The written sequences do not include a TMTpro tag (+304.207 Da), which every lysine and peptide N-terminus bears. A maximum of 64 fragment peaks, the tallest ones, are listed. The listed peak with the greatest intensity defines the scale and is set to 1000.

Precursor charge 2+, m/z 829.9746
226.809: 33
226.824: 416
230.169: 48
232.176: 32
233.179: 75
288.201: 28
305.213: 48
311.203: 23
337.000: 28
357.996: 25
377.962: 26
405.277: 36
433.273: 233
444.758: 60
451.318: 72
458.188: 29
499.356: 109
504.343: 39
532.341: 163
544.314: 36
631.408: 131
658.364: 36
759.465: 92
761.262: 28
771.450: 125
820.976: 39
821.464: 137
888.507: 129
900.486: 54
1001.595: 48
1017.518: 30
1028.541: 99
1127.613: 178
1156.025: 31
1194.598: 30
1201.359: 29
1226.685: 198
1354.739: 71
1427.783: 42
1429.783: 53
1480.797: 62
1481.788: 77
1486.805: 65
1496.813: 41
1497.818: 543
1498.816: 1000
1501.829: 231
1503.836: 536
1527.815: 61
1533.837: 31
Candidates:
1. QVVQELNQQIR (0.99)
Mods: only the fixed ones; Molecular formula: C65[13C]7H124N20[15N]2O22; Theoretical neutral mass: 1657.9436 Da; Error: -5.4 ppm; Share of listed intensity explained: 33%; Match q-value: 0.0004; Protein: Uncharacterized protein (Bd2443, Q6MKF1); Protein positions: 193-203; Species: Bdellovibrio bacteriovorus; Residues whose order the peaks leave open: I10-R11
Ions assigned: 433.273 [b_1] | 1226.685 [y_10] | 1127.613 [y_9] | 532.341 [b_2] | 821.464 [parent-NH3²⁺] | 631.408 [b_3] | 888.507 [b_5] | 771.450 [y_6] | 1028.541 [y_8] | 759.465 [b_4] | 1354.739 [b_9-NH3] | 900.486 [y_7] | 1001.595 [b_6] | 305.213 [tag ion] | 504.343 [a_2] | 820.976 [parent-H2O²⁺] | 544.314 [y_4] | 658.364 [y_5] | 405.277 [a_1] | 288.201 [y_2]

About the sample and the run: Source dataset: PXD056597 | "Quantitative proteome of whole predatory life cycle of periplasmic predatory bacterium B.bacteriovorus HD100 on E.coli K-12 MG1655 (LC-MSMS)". The sample was obtained from Bdellovibrio bacteriovorus HD100. Experimental condition: strain: HD100 and K-12 MG1655; material: cell pellet; genotype: wild type; medium: Ca/HEPES buffer. Digestion of the proteins employed trypsin. Instrument for these spectra: Orbitrap Fusion Lumos.